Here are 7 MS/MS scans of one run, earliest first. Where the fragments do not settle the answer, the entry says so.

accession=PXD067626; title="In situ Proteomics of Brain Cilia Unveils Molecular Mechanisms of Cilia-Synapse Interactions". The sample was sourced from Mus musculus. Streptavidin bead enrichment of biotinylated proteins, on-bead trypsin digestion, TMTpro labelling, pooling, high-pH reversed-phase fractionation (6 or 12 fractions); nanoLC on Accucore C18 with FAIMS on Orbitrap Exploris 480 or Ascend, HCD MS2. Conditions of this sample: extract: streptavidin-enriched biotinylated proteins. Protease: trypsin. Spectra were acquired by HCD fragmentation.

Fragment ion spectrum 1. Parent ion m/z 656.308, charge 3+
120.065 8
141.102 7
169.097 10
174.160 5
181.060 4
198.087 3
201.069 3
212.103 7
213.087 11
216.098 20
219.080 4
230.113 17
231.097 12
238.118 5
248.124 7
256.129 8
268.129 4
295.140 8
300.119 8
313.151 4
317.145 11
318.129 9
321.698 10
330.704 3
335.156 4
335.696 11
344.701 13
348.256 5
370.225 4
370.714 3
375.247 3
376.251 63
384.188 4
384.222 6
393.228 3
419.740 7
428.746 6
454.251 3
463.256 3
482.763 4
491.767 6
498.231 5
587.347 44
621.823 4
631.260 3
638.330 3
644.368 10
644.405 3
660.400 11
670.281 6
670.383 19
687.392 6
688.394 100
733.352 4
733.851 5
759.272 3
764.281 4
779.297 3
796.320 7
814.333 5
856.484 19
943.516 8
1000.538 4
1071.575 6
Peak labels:
  120.065 y1
  248.124 y2
  335.156 y3
  376.251 b1
  587.347 b3
  688.394 b4
  856.484 b6
  943.516 b7
  1000.538 b8
  1071.575 b9
  230.113 y2-H2O
  231.097 y2-NH3
  317.145 y3-H2O
  318.129 y3-NH3
  764.281 y8-H2O
  670.383 b4-H2O
  348.256 a1
  660.400 a4
  141.102 int PA-CO
  169.097 int PA
  198.087 int NT-H2O
  201.069 int SM-H2O
  212.103 int PN
  216.098 int NT
  219.080 int SM
  238.118 int PAS-H2O
  256.129 int PAS
  295.140 int PNT-H2O
  313.151 int PNT
  384.188 int NTPA
  498.231 int PASGAN
Peptide: [+304.2071]-APNTPASGANGDGSMSQT
Certainty: 0.99
Competing matches: none

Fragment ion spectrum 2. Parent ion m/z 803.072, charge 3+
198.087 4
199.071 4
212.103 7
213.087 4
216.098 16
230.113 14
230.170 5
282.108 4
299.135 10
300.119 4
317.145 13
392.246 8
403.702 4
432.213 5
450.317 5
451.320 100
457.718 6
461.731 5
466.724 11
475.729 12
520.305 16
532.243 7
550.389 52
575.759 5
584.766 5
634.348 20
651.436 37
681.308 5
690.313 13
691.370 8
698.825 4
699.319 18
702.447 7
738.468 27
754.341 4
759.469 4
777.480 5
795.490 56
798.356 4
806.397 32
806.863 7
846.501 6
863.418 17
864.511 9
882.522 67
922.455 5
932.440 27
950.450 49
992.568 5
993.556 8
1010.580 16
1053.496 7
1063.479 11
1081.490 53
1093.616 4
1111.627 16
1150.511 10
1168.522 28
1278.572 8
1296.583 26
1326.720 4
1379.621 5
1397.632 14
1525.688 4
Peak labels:
  451.320 y1
  550.389 y2
  651.436 y3
  738.468 y4
  795.490 y5
  882.522 y6
  1010.580 y7
  1111.627 y8
  1326.720 y10
  392.246 b1
  520.305 b3
  634.348 b4
  691.370 b5
  806.397 b6
  863.418 b7
  950.450 b8
  1081.490 b9
  1168.522 b10
  1296.583 b11
  1397.632 b12
  1525.688 b13
  777.480 y5-H2O
  864.511 y6-H2O
  992.568 y7-H2O
  993.556 y7-NH3
  1093.616 y8-H2O
  932.440 b8-H2O
  1063.479 b9-H2O
  1150.511 b10-H2O
  1278.572 b11-H2O
  1379.621 b12-H2O
  922.455 a8
  1053.496 a9
  198.087 int SQ-H2O
  212.103 int QT-H2O
  216.098 int SQ
  230.113 int QT
  299.135 int SQT-H2O
  317.145 int SQT
Peptide: [+304.2071]-SGANGDGSMSQTQSGSTVK[+304.2071]
Certainty: 0.99
Competing matches: none

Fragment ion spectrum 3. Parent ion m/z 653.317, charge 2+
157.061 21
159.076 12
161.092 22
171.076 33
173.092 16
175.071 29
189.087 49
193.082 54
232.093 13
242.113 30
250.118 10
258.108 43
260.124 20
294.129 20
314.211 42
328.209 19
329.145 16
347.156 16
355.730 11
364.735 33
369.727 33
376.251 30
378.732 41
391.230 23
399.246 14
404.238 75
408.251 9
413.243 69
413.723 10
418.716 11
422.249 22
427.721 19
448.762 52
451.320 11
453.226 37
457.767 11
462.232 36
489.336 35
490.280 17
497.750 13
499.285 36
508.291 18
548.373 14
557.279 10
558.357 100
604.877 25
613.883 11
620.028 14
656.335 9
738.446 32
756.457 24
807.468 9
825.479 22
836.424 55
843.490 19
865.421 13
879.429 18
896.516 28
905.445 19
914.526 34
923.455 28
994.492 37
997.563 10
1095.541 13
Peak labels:
  193.082 y2
  294.129 y3
  376.251 b1
  489.336 b2
  656.335 b3
  175.071 y2-H2O
  347.156 y4-H2O
  558.357 b3-H3PO4
  756.457 b5-H3PO4
  836.424 b5-H2O
  843.490 b6-H3PO4
  923.455 b6-H2O
  914.526 b7-H3PO4
  994.492 b7-H2O
  1095.541 b8-H2O
  242.113 int TSA-H2O
  260.124 int TSA
Peptide: [+304.2071]-AIS[+79.9663]PTSATSS
Certainty: 0.99
Competing matches: none

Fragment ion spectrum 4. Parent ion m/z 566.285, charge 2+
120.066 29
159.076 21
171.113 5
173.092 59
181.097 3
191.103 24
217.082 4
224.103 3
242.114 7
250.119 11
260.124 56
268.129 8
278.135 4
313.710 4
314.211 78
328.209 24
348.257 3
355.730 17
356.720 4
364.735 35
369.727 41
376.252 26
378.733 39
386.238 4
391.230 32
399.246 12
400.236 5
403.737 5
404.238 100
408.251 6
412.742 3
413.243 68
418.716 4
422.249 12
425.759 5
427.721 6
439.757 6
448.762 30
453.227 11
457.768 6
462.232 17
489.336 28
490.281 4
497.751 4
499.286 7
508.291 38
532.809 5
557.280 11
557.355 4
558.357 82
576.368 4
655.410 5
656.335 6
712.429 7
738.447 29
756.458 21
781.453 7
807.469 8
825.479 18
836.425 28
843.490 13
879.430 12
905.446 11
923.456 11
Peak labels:
  120.066 y1
  191.103 y2
  278.135 y3
  376.252 b1
  489.336 b2
  656.335 b3
  173.092 y2-H2O
  260.124 y3-H2O
  558.357 b3-H3PO4
  655.410 b4-H3PO4
  756.458 b5-H3PO4
  836.425 b5-H2O
  843.490 b6-H3PO4
  923.456 b6-H2O
  348.257 a1
  557.280 prec-H2O^2
Peptide: [+304.2071]-AIS[+79.9663]PTSAT
Certainty: 0.99
Competing matches: none

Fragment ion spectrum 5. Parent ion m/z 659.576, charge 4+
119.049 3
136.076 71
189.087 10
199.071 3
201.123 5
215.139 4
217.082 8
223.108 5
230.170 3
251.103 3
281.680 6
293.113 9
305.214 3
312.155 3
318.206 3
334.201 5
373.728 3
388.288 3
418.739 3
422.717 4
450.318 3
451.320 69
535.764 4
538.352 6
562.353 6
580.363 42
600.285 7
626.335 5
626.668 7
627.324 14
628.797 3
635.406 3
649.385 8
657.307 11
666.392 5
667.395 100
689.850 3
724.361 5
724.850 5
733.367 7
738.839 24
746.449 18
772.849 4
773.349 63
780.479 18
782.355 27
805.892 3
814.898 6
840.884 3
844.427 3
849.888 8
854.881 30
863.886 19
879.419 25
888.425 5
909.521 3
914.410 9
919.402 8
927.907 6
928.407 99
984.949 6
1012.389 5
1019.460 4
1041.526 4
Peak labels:
  451.320 y1
  580.363 y2
  667.395 y3
  334.201 y3^2
  780.479 y4
  909.521 y5
  844.427 b4
  422.717 b4^2
  535.764 b6^2
  600.285 b7^2
  628.797 b8^2
  657.307 b9^2
  738.839 b10^2
  782.355 b11^2
  863.886 b12^2
  928.407 b13^2
  984.949 b14^2
  562.353 y2-H2O
  281.680 y2-H2O^2
  649.385 y3-H2O
  746.449 b4-H3PO4
  373.728 b4-H3PO4^2
  689.850 b10-H3PO4^2
  733.367 b11-H3PO4^2
  773.349 b11-H2O^2
  814.898 b12-H3PO4^2
  854.881 b12-H2O^2
  879.419 b13-H3PO4^2
  919.402 b13-H2O^2
  1019.460 b15-H2O^2
  189.087 int SE-CO
  199.071 int SE-H2O
  201.123 int IS
  217.082 int SE
  223.108 int YS-CO
  251.103 int YS
  293.113 int YE
  136.076 imm Y
  305.214 tag ion
Peptide: [+304.2071]-TTRT[+79.9663]PEEGGYSYEISEK[+304.2071]
Certainty: 0.40
Competing matches: [+304.2071]-T[+79.9663]TRTPEEGGYSYEISEK[+304.2071], 0.35; [+304.2071]-TT[+79.9663]RTPEEGGYSYEISEK[+304.2071], 0.25

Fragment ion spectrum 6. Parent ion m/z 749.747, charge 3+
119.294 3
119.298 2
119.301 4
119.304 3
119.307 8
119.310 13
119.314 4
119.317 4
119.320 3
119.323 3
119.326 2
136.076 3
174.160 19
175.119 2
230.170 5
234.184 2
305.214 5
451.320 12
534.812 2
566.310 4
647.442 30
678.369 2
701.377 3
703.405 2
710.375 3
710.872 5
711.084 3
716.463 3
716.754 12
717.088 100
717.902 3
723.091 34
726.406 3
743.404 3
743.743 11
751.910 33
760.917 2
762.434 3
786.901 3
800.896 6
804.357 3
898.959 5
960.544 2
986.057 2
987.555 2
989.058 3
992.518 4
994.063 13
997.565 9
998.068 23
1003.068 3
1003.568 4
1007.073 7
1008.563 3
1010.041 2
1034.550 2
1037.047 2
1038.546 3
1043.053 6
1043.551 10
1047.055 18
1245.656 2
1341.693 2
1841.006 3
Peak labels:
  451.320 y1
  647.442 y3
  743.404 y10^2
  566.310 b3
  762.434 b5
  992.518 b7
  800.896 b12^2
  898.959 b14^2
  716.463 y4-H3PO4
  751.910 b12-H3PO4^2
  717.088 prec-H3PO4^3
  743.743 prec-H2O^3
  305.214 tag ion
Peptide: [+304.2071]-SSSPVTELTARS[+79.9663]PVK[+304.2071]
Certainty: 0.60
Competing matches: none

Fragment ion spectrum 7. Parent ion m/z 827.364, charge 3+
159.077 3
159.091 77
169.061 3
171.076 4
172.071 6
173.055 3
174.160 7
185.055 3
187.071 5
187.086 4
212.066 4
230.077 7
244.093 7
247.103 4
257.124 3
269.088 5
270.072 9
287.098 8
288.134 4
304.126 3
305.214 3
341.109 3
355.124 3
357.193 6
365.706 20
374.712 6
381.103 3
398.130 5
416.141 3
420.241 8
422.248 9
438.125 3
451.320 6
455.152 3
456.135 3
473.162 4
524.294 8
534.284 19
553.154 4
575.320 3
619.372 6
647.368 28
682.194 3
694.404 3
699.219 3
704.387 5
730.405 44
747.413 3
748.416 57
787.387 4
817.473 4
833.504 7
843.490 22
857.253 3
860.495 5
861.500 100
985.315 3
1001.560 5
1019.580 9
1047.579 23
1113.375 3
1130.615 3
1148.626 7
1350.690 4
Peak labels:
  247.103 y2
  304.126 y3
  420.241 b1
  534.284 b2
  647.368 b3
  748.416 b4
  861.500 b5
  1047.579 b6
  1148.626 b7
  1350.690 b9
  230.077 y2-NH3
  287.098 y3-NH3
  416.141 y4-NH3
  473.162 y5-NH3
  857.253 y9-NH3
  985.315 y10-NH3
  1113.375 y11-NH3
  730.405 b4-H2O
  843.490 b5-H2O
  1130.615 b7-H2O
  619.372 a3
  833.504 a5
  1019.580 a6
  159.077 int GE-CO
  169.061 int GE-H2O
  172.071 int GN
  173.055 int DG
  187.071 int GE
  244.093 int DQ
  257.124 int QQ
  288.134 int WT
  341.109 int QD[-18.0106]D
  456.135 int QD[-18.0106]DD
  159.091 imm W
  305.214 tag ion
Peptide: [+304.2071]-DNLTLWTSDQQD[-18.0106]DDGGEGNN
Certainty: 0.25
Competing matches: [+304.2071]-DNLTLWTSDQQDD[-18.0106]DGGEGNN, 0.20; [+304.2071]-DNLTLWTSDQQDDD[-18.0106]GGEGNN, 0.20; [+304.2071]-DNLTLWTSDQQDDDGGE[-18.0106]GNN, 0.20